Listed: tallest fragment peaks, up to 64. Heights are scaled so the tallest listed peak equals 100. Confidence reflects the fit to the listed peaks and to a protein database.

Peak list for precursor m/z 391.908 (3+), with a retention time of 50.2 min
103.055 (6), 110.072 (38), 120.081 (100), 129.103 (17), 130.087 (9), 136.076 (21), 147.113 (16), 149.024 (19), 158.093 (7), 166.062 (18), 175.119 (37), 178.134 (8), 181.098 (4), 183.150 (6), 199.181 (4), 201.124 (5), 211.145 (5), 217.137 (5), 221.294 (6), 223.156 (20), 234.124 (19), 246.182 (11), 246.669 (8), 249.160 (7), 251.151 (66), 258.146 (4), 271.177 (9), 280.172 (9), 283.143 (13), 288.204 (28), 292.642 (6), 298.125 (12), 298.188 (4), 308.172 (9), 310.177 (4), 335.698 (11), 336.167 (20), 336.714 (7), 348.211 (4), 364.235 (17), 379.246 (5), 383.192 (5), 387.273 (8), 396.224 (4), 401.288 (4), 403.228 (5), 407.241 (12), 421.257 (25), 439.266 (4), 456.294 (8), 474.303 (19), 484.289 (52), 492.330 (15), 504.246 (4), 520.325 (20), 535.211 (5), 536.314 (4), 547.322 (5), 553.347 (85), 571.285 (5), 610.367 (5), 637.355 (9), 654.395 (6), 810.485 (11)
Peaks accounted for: 110.072 -> imm H; 158.093 -> y1-NH3; 175.119 -> y1; 223.156 -> a2; 251.151 -> b2; 271.177 -> y2-NH3; 288.204 -> y2; 364.235 -> b3; 401.288 -> y3; 421.257 -> b4
Leading candidate: HIIGKSHLIR
Estimated confidence: 90%
Modifications: none
Bond coverage: 6 of 9
Neutral mass: 1172.702 Da

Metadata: Species of origin: Homo sapiens. The spectra were recorded with HCD fragmentation.